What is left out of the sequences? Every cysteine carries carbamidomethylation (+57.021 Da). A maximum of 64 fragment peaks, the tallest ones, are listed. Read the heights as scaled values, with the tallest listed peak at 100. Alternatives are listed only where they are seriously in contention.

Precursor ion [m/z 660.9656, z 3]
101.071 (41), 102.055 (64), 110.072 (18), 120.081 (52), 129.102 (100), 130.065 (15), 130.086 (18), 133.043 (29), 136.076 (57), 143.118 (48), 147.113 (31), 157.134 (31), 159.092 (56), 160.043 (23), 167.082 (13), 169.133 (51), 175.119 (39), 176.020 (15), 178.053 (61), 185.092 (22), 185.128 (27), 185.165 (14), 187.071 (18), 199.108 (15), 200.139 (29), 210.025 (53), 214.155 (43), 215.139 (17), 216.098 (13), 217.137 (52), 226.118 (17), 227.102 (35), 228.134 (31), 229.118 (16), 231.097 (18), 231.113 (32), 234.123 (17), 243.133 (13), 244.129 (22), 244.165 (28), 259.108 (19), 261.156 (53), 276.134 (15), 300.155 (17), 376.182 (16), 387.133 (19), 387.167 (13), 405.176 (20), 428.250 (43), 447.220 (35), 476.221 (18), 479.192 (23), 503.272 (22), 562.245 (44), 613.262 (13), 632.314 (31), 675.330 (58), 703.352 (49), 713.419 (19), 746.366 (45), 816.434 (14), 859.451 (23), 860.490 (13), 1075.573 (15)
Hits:
1) QFEPECTTELALDADNK [very high, 99%]
Modified residues: only the fixed ones | Calculated mass: 1979.8782 Da | Error: -1.6 ppm | Matched intensity: 39% | Backbone bonds with an ion: 10 of 16 | Neutral mass: 1979.875 Da | Residues whose order the peaks leave open: Q1-F2, P4-E9
Annotation: y1 = 147.11; y2 = 261.16; y3 = 376.18; y4 = 447.22; y5 = 562.25; y6 = 675.33; y7 = 746.37; y8 = 859.45; b2 = 276.13; b3 = 405.18; y1-H2O = 129.10; y1-NH3 = 130.09; y2-NH3 = 244.13; b2-NH3 = 259.11; b3-H2O = 387.17; b5-H2O = 613.26; a1 = 101.07; int ALD = 300.16; int PEC = 387.13; immonium E = 102.06; immonium F = 120.08; immonium C(cam) = 133.04

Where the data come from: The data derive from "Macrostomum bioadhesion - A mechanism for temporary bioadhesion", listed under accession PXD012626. The sample was obtained from Macrostomum lignano. Conditions of this sample: strain: DV1; material: adhesive footprints. Proteins were subjected to digestion with trypsin. Instrument: Q Exactive, HCD.